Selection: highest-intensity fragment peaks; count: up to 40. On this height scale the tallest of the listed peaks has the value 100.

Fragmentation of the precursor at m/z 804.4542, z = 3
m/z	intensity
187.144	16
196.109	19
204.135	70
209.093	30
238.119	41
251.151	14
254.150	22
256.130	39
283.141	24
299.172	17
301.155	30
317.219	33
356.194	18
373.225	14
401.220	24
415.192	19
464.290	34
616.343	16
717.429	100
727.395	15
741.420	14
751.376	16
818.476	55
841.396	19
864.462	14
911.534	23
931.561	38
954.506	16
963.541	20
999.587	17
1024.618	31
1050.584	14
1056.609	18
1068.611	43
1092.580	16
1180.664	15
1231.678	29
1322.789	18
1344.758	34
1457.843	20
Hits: {"(cam)-DKNALQNIILYHLTPGVFIGK": "70%"}
Assigned peaks: [(204.14, "y_2"), (238.12, "internal-TPG-H2O"), (251.15, "internal-HL"), (254.15, "internal-PGV"), (256.13, "internal-TPG"), (283.14, "b_2-H2O"), (299.17, "internal-NAL"), (301.16, "b_2"), (317.22, "y_3"), (356.19, "internal-LQN"), (401.22, "internal-PGVF"), (415.19, "b_3"), (464.29, "y_4"), (616.34, "y_11^2"), (717.43, "y_7"), (818.48, "y_8"), (931.56, "y_9"), (954.51, "b_8"), (1068.61, "y_10"), (1180.66, "b_10"), (1231.68, "y_11"), (1344.76, "y_12"), (1457.84, "y_13")]

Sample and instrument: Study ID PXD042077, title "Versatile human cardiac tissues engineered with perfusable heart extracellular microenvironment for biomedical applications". The sample was sourced from Sus scrofa domesticus. Sample details: material: decellularized heart extracellular matrix hydrogel. Proteolytic enzyme: trypsin. The instrument in this experiment was Q Exactive HF; ions were fragmented by HCD.